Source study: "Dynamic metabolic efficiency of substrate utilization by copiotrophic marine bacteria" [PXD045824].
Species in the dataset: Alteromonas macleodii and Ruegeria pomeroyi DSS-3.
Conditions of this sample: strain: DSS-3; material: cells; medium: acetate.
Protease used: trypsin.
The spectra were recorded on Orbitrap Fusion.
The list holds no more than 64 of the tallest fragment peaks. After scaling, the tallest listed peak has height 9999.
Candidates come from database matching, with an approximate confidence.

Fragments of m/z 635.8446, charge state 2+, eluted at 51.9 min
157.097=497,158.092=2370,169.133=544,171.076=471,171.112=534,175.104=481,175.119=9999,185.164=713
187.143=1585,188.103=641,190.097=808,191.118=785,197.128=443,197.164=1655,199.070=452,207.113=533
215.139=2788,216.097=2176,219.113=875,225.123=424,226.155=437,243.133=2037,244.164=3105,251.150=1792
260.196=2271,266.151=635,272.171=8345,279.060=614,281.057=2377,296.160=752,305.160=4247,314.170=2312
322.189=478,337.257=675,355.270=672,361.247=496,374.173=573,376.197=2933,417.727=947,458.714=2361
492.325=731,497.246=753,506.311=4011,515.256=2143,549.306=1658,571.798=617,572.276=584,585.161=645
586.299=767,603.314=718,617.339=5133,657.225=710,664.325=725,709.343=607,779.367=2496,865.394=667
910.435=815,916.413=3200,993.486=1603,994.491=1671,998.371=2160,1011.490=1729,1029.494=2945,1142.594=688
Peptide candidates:
1) KLLHDDGMTIK (prob. 0.99)
Mods: none; Calculated monoisotopic mass: 1269.6751 Da; Precursor error: -0.4 ppm; Backbone bonds with an ion: 8 of 10; Organism: Ruegeria pomeroyi
Fragment annotation: 260.196 [y2]; 266.151 [y5-H2O++]; 337.257 [b3-H2O]; 355.270 [b3]; 361.247 [y3]; 458.714 [y8++]; 492.325 [b4]; 497.246 [b9-H2O++]; 515.256 [y9++]; 549.306 [y5]; 571.798 [y10++]; 664.325 [y6]; 779.367 [y7]; 910.435 [b8]; 916.413 [y8]; 993.486 [b9-H2O]; 994.491 [b9-H2O isotope]; 1011.490 [b9]; 1029.494 [y9]; 1142.594 [y10]